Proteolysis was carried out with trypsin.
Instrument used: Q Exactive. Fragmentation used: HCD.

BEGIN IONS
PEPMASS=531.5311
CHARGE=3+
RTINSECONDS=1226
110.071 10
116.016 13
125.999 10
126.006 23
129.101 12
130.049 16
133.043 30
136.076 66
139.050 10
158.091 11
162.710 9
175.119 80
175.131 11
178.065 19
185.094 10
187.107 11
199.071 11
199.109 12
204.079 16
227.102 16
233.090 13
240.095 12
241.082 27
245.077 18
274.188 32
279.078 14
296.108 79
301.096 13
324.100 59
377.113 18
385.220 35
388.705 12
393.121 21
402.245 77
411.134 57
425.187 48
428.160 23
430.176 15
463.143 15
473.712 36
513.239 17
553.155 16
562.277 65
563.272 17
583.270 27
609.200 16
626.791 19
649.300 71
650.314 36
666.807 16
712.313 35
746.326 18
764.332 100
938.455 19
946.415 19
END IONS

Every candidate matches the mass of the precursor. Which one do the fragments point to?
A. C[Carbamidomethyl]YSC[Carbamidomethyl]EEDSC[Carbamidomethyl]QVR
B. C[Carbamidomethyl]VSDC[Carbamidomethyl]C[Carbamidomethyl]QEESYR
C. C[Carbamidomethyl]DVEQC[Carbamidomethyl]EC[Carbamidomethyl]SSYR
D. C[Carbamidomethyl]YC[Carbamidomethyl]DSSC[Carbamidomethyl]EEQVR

A

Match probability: 99%
Matched peaks: 175.119 = y1 | 274.188 = y2 | 402.245 = y3 | 562.277 = y4 | 649.300 = y5 | 764.332 = y6 | 324.100 = b2 | 411.134 = b3 | 158.091 = y1-NH3 | 385.220 = y3-NH3 | 746.326 = y6-H2O | 393.121 = b3-H2O | 553.155 = b4-H2O | 133.043 = a1 | 296.108 = a2 | 245.077 = int(ED) | 377.113 = int(SC[Carbamidomethyl]E) | 136.076 = immonium Y